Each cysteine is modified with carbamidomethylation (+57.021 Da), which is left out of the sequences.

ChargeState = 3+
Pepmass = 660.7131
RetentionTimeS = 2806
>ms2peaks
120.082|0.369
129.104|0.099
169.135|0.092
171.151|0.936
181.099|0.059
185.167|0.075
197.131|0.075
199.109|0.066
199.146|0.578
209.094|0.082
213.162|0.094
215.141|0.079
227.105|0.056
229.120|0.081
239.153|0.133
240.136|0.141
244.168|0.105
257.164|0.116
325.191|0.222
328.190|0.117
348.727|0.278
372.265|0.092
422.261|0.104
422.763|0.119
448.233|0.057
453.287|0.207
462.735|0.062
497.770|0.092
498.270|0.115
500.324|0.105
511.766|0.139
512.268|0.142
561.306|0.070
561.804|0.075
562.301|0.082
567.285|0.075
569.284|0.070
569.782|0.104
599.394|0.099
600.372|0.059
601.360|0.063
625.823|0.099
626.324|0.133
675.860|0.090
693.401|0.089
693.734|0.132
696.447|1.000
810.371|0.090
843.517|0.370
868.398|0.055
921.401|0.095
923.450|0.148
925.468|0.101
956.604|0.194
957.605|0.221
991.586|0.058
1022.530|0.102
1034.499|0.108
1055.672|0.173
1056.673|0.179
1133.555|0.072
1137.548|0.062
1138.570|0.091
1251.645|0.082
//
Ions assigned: 696.447 is y6, 843.517 is y7, 120.082 is F immonium, 348.727 is y6^2+, 325.191 is int. PVQ, 957.605 is y8 M+1, 453.287 is int. PVQK, 956.604 is y8, 1056.673 is y9 M+1, 1055.672 is y9, 500.324 is y4, 244.168 is y2, 422.261 is y7^2+, 925.468 is b8, 599.394 is y5, 129.104 is y1-H2O, 372.265 is y3, 209.094 is b2-H2O, 199.109 is a2, 227.105 is b2
What it could be:
1) PEKDDQLVVLFPVQKPK - 99%
Monoisotopic mass: 1979.1092 Da
Error: +4.2 ppm
Matched intensity: 43%
Measured neutral mass: 1979.117 Da
Order taken from the database: P1-E2, K3-V8, P16-K17

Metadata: The biological material was derived from Homo sapiens. Peptide fragmentation: HCD.